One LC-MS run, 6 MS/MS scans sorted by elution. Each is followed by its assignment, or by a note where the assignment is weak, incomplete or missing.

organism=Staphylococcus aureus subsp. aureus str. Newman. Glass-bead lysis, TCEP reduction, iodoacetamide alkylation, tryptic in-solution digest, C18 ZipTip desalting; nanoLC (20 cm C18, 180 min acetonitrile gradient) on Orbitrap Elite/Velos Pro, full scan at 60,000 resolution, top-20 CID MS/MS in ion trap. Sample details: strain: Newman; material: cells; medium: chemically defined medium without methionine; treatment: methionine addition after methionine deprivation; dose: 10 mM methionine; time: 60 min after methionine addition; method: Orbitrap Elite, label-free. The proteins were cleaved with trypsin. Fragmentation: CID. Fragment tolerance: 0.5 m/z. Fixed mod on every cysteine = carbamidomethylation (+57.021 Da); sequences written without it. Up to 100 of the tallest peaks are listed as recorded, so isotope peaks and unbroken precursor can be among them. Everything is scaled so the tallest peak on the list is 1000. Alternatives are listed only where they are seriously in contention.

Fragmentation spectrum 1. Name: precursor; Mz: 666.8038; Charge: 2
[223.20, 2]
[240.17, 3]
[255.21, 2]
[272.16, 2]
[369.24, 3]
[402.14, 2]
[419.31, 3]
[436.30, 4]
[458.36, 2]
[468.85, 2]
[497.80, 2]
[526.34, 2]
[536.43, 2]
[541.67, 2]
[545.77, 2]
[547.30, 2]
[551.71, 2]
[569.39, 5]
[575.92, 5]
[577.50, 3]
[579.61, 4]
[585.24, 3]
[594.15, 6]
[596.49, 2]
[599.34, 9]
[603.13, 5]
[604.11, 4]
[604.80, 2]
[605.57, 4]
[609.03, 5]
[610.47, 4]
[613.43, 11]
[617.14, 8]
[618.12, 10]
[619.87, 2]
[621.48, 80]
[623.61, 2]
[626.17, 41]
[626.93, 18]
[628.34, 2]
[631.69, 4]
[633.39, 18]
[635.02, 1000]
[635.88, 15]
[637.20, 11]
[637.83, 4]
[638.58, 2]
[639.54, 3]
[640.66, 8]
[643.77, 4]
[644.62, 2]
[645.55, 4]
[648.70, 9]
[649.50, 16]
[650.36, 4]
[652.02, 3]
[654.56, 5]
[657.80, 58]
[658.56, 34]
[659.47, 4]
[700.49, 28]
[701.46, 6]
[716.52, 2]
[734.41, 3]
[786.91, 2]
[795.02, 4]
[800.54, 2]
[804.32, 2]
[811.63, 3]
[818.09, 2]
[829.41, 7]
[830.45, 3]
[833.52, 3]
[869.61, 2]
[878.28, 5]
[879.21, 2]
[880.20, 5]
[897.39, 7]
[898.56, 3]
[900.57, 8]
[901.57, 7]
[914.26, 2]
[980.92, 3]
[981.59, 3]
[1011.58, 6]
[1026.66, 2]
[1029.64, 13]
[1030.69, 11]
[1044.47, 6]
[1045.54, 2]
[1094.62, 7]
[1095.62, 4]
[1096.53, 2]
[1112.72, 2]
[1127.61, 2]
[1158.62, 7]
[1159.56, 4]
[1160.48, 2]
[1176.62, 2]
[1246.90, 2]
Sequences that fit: {"M(+15.99)REAETYFNR": "60%"}
Precursor neutral mass: 1331.593 Da
Fragment assignments:
657.80	precursor-H2O++
700.49	y5+
701.46	y5+ isotope

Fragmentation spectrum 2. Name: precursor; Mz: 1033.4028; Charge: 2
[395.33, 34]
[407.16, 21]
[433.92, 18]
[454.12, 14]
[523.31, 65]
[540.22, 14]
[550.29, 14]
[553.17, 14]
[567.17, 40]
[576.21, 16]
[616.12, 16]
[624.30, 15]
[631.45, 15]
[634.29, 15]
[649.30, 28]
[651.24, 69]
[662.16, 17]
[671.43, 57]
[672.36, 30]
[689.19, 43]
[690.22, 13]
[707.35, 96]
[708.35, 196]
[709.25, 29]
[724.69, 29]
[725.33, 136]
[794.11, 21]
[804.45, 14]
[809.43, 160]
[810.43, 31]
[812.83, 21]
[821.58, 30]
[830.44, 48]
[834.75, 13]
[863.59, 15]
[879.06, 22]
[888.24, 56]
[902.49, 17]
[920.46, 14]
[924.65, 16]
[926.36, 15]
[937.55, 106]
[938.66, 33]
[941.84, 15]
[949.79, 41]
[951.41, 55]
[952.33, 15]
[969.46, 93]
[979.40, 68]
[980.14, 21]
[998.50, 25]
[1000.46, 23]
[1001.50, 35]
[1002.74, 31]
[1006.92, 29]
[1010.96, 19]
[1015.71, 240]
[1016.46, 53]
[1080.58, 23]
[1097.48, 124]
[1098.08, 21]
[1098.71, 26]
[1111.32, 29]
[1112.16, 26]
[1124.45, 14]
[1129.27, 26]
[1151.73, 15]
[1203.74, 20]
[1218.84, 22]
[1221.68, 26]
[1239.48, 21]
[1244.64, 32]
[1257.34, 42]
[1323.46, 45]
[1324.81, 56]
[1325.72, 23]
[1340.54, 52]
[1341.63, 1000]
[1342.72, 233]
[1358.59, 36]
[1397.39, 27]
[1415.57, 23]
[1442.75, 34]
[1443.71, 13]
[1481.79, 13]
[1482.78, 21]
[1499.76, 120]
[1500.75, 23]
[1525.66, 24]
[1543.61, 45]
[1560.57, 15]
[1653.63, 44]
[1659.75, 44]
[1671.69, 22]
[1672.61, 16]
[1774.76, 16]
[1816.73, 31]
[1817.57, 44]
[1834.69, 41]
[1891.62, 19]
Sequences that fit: {"CMDCGTPFCQTGQQYGR": "99%"}
Mods: only the fixed ones | Formula: C82H124N26O29S4 | Backbone bonds with an ion: 13 of 16 | Organism: Staphylococcus aureus | Precursor neutral mass: 2064.791 Da
Fragment assignments:
395.33	y3+
407.16	b3+
523.31	y4+
567.17	b4+
651.24	y5+
671.43	y11++
707.35	b6-H2O+
708.35	y6+
709.25	y6+ isotope
725.33	b6+
809.43	y7+
810.43	y7+ isotope
830.44	y14++
937.55	y8+
938.66	y8+ isotope
951.41	b8-H2O+
952.33	b8-H2O+ isotope
969.46	b8+
1080.58	y9-NH3+
1097.48	y9+
1111.32	b9-H2O+
1112.16	b9-H2O+ isotope
1129.27	b9+
1239.48	b10-H2O+
1244.64	y10+
1257.34	b10+
1340.54	b11-H2O+
1341.63	y11+
1342.72	y11+ isotope
1358.59	b11+
1415.57	b12+
1442.75	y12+
1443.71	y12+ isotope
1499.76	y13+
1500.75	y13+ isotope
1525.66	b13-H2O+
1543.61	b13+
1653.63	b14-H2O+
1659.75	y14+
1671.69	b14+
1672.61	b14+ isotope
1816.73	b15-H2O+
1834.69	b15+

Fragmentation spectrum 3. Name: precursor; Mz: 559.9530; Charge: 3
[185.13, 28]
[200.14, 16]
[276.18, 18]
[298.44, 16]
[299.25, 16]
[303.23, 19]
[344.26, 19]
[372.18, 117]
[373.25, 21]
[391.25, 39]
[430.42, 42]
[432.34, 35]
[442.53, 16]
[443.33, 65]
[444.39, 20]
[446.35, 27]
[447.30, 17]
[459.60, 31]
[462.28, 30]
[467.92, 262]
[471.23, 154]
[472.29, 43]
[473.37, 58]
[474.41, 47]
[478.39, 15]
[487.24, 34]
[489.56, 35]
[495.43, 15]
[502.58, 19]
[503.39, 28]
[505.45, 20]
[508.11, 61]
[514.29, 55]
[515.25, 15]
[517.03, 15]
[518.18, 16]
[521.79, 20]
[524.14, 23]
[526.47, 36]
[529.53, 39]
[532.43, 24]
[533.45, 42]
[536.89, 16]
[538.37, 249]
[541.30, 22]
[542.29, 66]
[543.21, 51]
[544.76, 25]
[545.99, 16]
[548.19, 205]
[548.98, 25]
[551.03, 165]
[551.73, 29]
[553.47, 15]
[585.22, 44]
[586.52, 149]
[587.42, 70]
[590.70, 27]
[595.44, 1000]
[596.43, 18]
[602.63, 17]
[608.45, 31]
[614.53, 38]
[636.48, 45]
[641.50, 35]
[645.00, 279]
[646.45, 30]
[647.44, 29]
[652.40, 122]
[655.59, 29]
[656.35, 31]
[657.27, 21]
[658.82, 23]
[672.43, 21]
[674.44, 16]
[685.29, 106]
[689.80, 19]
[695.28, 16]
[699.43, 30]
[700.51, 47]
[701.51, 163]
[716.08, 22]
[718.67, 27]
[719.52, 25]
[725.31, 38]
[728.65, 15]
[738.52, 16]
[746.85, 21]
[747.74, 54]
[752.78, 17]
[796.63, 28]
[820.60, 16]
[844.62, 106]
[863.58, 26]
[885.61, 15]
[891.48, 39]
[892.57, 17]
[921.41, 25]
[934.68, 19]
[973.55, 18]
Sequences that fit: {"EFLVNSQDEEIAKR": "99%"}
Mods: none | Formula: C72H116N20O26 | Backbone bonds with an ion: 5 of 13 | Precursor neutral mass: 1676.837 Da
Fragment assignments:
372.18	b3-H2O+
373.25	b3-H2O+ isotope
471.23	b4-H2O+
472.29	b4-H2O+ isotope
487.24	y4+
538.37	y9++
595.44	y10++
645.00	y11++
701.51	y12++

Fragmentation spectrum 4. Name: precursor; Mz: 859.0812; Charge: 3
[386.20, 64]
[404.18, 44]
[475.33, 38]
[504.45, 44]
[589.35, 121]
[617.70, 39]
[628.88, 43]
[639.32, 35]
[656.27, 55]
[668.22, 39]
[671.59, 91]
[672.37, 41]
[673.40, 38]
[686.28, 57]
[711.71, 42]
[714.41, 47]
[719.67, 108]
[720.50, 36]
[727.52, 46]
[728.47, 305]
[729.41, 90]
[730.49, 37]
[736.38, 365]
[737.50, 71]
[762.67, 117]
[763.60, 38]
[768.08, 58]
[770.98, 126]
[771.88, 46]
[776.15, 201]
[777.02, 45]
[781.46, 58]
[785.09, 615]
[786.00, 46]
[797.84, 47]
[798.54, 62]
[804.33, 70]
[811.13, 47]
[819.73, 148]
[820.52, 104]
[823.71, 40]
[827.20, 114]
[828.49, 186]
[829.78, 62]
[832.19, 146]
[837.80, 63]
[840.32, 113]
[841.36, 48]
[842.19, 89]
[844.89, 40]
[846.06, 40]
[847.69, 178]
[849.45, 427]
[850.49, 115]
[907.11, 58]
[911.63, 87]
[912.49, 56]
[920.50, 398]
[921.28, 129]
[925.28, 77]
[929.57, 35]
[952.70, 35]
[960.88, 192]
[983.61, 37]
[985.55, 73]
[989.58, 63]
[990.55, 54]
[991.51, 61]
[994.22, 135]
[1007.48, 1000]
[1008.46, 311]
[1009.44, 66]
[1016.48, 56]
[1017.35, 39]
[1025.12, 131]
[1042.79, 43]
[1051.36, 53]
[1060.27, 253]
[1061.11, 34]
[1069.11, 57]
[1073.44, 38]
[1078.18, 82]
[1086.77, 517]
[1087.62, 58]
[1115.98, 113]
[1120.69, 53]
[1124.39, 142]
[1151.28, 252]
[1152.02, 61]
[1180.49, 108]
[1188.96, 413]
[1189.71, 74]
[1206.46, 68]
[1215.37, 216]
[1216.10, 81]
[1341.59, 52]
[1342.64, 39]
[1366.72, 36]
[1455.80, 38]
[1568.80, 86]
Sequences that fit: {"AQEQAQAIEKDENISALM(+15.99)NAEQK": "99%"}
Mods: oxidation on M18 | Formula: C105H175N31O42S | Backbone bonds with an ion: 17 of 22 | Organism: Staphylococcus aureus | Precursor neutral mass: 2574.222 Da
Fragment assignments:
386.20	y3-H2O+
404.18	y3+
475.33	y4+
589.35	y5+
639.32	b6-NH3+
656.27	b6+
671.59	b12++
727.52	b7+
728.47	b13++
736.38	y6+
737.50	y6+ isotope
776.15	b14-H2O++
785.09	b14++
828.49	b15++
840.32	b8+
841.36	b8+ isotope
849.45	y7+
850.49	y7+ isotope
911.63	b17-H2O++
920.50	y8+
960.88	y17++
989.58	y9-H2O+
994.22	b18++
1007.48	y9+
1008.46	y9+ isotope
1060.27	y19++
1086.77	b20++
1120.69	y10+
1124.39	y20++
1151.28	b21++
1188.96	y21++
1215.37	b22++
1341.59	b12+
1342.64	b12+ isotope
1455.80	b13+
1568.80	b14+

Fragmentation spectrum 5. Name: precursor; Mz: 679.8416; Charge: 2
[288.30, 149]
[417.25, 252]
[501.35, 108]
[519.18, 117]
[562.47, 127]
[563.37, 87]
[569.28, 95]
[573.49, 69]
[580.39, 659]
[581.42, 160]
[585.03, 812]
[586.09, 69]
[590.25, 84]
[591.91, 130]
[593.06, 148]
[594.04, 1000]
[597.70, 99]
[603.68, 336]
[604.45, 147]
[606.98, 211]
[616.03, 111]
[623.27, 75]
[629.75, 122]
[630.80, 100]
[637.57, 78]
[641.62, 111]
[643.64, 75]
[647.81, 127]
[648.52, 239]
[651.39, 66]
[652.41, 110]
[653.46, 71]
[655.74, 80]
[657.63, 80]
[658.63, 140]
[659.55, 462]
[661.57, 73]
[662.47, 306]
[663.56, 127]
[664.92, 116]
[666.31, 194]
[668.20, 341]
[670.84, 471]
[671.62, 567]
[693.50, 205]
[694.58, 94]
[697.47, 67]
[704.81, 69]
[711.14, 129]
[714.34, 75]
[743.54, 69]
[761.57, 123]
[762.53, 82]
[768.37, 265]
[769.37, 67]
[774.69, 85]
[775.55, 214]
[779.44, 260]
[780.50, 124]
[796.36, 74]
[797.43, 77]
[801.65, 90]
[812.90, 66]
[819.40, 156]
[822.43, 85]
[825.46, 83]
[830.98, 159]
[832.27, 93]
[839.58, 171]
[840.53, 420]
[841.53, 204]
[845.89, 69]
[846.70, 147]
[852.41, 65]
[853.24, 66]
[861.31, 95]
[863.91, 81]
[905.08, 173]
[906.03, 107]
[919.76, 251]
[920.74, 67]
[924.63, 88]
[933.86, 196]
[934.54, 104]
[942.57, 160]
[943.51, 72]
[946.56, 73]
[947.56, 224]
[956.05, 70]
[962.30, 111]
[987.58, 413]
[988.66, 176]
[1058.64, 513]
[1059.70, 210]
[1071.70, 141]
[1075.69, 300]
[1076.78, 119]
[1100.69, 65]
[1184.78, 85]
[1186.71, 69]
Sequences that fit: {"TAQAM(+15.99)FIYELR": "50%", "TAQAM(+15.99)FIYEIR": "50%"}
The sequence fits with Ile and with Leu.
Precursor neutral mass: 1357.669 Da
Fragment assignments under the best match:
288.30	y2+
417.25	y3+
501.35	b5-H2O+
580.39	y4+
581.42	y4+ isotope
594.04	y9++
666.31	b6+
670.84	precursor-H2O++
693.50	y5+
694.58	y5+ isotope
779.44	b7+
780.50	b7+ isotope
840.53	y6+
841.53	y6+ isotope
942.57	b8+
943.51	b8+ isotope
987.58	y7+
988.66	y7+ isotope
1058.64	y8+
1059.70	y8+ isotope
1071.70	b9+
1184.78	b10+
1186.71	y9+

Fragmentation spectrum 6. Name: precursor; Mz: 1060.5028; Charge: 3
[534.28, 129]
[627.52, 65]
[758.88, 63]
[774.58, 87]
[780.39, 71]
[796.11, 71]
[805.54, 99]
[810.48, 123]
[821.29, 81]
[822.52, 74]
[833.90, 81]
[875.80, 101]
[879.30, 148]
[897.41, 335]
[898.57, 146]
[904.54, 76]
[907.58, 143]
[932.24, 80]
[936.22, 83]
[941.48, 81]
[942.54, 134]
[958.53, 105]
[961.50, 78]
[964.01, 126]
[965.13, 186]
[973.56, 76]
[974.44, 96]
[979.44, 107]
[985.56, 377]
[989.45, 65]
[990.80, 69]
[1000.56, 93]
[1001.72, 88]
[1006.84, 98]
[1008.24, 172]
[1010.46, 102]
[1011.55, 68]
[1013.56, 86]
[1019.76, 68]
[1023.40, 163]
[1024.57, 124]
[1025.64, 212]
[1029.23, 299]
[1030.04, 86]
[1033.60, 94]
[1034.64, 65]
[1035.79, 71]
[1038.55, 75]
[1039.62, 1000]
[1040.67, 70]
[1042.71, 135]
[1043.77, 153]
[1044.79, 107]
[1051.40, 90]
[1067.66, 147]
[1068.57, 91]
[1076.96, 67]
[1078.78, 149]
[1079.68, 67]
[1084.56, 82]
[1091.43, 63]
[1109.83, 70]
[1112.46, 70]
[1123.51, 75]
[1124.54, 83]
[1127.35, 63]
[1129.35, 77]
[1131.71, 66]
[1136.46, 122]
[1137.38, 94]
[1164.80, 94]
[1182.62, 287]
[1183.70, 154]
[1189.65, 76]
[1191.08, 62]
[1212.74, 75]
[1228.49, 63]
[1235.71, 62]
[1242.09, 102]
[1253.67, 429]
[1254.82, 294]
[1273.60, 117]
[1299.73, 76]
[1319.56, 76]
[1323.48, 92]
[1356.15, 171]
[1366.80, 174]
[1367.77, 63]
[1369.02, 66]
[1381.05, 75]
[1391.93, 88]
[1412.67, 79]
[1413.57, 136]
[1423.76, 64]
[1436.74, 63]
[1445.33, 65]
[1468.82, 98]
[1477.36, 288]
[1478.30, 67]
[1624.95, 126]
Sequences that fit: {"LIEDYM(+15.99)QDVKGDENFIADGLSFEQMKK": "99%"}
Mods: oxidation on M6 | Formula: C139H215N33O48S2 | Backbone bonds with an ion: 17 of 26 | Organism: Staphylococcus aureus | Precursor neutral mass: 3178.487 Da
Fragment assignments:
534.28	y4+
627.52	y11++
810.48	y6+
833.90	b14++
879.30	y15++
897.41	y7+
898.57	y7+ isotope
907.58	b15++
964.01	b16++
965.13	y17++
985.56	y25+++
1010.46	y8+
1011.55	y8+ isotope
1029.23	y18++
1067.66	y9+
1068.57	y9+ isotope
1078.78	y19++
1123.51	b9+
1136.46	y20++
1182.62	y10+
1183.70	y10+ isotope
1235.71	y11-H2O+
1253.67	y11+
1254.82	y11+ isotope
1273.60	y22++
1366.80	y12+
1367.77	y12+ isotope
1412.67	y24++
1423.76	b12+
1477.36	y25++